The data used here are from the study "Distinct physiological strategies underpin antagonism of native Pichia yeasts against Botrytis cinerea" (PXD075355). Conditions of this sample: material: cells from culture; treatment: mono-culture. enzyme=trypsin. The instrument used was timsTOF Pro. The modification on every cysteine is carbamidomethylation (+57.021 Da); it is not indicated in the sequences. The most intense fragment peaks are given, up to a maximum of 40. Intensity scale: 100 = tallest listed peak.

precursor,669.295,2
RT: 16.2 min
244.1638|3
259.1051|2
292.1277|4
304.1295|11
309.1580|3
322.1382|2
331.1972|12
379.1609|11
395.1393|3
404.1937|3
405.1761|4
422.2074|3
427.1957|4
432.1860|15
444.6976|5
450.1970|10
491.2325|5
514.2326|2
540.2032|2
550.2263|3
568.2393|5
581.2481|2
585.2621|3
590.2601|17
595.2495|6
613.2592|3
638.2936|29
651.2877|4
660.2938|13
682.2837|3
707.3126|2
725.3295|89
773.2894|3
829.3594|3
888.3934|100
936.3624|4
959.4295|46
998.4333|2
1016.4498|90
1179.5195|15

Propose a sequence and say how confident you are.
GTYGAYSFCSPK (99%)

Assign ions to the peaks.
y7 at 888.39, y9 at 1016.45, y6 at 725.33, y8 at 959.43, y5 at 638.29, y10^2 at 590.26, y10 at 1179.52, b5-H2O at 432.19, p-H2O^2 at 660.29, y3 at 331.20, b4 at 379.16, b3-H2O at 304.13, b5 at 450.20, b6-H2O at 595.25, y7^2 at 444.70, y4 at 491.23, internal YGA at 292.13, b8-H2O at 829.36, a6 at 585.26, y2 at 244.16, internal SFC at 395.14, b7-H2O at 682.28, b6 at 613.26, y6-H2O at 707.31, y10-H2O^2 at 581.25, y9-H2O at 998.43, b3 at 322.14

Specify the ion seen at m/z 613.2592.
m/z 613.2592 is due to b6, that is, the first 6 residues (GTYGAY), charge 1+.